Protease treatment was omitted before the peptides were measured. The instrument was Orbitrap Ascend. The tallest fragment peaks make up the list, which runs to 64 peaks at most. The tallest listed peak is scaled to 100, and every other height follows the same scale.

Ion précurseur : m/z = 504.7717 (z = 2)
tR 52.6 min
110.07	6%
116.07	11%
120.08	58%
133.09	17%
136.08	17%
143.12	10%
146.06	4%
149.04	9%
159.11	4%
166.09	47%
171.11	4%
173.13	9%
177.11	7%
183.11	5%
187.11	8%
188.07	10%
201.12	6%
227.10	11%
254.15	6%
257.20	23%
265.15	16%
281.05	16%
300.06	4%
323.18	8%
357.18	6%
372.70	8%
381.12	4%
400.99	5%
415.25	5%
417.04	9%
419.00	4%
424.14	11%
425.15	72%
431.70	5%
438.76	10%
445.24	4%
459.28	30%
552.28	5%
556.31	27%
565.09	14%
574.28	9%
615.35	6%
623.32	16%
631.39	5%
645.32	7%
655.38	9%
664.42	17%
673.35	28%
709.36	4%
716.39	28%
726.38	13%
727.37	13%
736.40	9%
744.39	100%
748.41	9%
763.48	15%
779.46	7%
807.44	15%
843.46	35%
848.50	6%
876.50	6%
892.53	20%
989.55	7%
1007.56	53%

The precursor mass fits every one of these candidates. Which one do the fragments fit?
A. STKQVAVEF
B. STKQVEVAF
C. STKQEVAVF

Answer: C
b and y ions matched in the spectrum: 4 for A, 4 for B and 8 for C.

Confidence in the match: secure, 99%
Identified fragments: 120.08 -> Imm-F, 166.09 -> y1, 265.15 -> y2, 357.18 -> int(QEV), 372.70 -> b7²⁺, 445.24 -> b4, 574.28 -> b5, 673.35 -> b6, 716.39 -> a7, 726.38 -> b7-H2O, 727.37 -> b7-NH3, 744.39 -> b7, 843.46 -> b8